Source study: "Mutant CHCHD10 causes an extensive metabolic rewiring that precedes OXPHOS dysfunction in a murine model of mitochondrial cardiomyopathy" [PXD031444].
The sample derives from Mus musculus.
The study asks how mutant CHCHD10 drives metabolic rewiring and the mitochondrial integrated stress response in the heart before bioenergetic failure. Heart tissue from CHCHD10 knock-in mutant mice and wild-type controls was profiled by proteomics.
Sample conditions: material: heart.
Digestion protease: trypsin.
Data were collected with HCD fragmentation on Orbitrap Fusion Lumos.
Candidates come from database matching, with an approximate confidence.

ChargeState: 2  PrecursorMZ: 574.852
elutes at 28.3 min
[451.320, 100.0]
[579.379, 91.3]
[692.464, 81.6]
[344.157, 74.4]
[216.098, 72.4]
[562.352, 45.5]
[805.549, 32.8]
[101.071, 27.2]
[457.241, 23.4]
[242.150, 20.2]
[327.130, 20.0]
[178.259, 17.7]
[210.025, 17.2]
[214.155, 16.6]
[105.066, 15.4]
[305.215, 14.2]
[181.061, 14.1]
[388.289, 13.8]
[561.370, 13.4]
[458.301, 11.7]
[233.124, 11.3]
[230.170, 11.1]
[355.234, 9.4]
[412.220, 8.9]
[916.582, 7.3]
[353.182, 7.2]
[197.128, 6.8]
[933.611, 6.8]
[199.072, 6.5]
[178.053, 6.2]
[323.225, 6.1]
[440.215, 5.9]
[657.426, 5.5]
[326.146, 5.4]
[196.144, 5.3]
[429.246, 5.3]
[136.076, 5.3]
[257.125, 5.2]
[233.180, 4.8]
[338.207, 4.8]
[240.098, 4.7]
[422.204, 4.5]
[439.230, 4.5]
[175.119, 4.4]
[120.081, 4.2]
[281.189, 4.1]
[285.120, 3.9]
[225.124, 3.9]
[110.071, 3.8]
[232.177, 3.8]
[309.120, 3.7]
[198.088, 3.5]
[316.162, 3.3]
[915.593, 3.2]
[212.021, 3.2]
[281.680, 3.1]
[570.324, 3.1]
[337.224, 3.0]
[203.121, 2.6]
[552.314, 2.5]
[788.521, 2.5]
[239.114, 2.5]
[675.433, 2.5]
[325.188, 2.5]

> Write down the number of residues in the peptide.
It contains 7 residues.

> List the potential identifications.
SQQLLQK(+304.21) 99%

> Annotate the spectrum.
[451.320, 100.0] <y1>
[579.379, 91.3] <y2>
[692.464, 81.6] <y3>
[344.157, 74.4] <b3>
[216.098, 72.4] <b2>
[562.352, 45.5] <y2-NH3>
[805.549, 32.8] <y4>
[101.071, 27.2] <immonium Q>
[457.241, 23.4] <b4>
[242.150, 20.2] <internal QL>
[327.130, 20.0] <b3-NH3>
[178.259, 17.7] <?>
[210.025, 17.2] <?>
[214.155, 16.6] <internal QL-CO>
[105.066, 15.4] <?>
[305.215, 14.2] <intact tag>
[181.061, 14.1] <?>
[388.289, 13.8] <?>
[561.370, 13.4] <y2-H2O>
[458.301, 11.7] <?>
[233.124, 11.3] <?>
[230.170, 11.1] <?>
[355.234, 9.4] <internal QLL>
[412.220, 8.9] <?>
[916.582, 7.3] <y5-NH3>
[353.182, 7.2] <?>
[197.128, 6.8] <?>
[933.611, 6.8] <y5>
[199.072, 6.5] <b2-NH3>
[178.053, 6.2] <?>
[323.225, 6.1] <?>
[440.215, 5.9] <b4-NH3>
[657.426, 5.5] <?>
[326.146, 5.4] <b3-H2O>
[196.144, 5.3] <?>
[429.246, 5.3] <a4>
[136.076, 5.3] <?>
[257.125, 5.2] <internal QQ>
[233.180, 4.8] <?>
[338.207, 4.8] <?>
[240.098, 4.7] <?>
[422.204, 4.5] <?>
[439.230, 4.5] <b4-H2O>
[175.119, 4.4] <?>
[120.081, 4.2] <?>
[281.189, 4.1] <?>
[285.120, 3.9] <?>
[225.124, 3.9] <?>
[110.071, 3.8] <?>
[232.177, 3.8] <?>
[309.120, 3.7] <?>
[198.088, 3.5] <b2-H2O>
[316.162, 3.3] <a3>
[915.593, 3.2] <?>
[212.021, 3.2] <?>
[281.680, 3.1] <?>
[570.324, 3.1] <b5>
[337.224, 3.0] <?>
[203.121, 2.6] <?>
[552.314, 2.5] <b5-H2O>
[788.521, 2.5] <y4-NH3>
[239.114, 2.5] <?>
[675.433, 2.5] <y3-NH3>
[325.188, 2.5] <?>

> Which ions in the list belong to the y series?
y1, y2, y3, y4 and y5.

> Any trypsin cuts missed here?
The peptide contains none.

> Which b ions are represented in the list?
b2, b3, b4 and b5.

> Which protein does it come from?
Myosin light chain kinase 3 (Mylk3, Q3UIZ8), residues 762 to 768.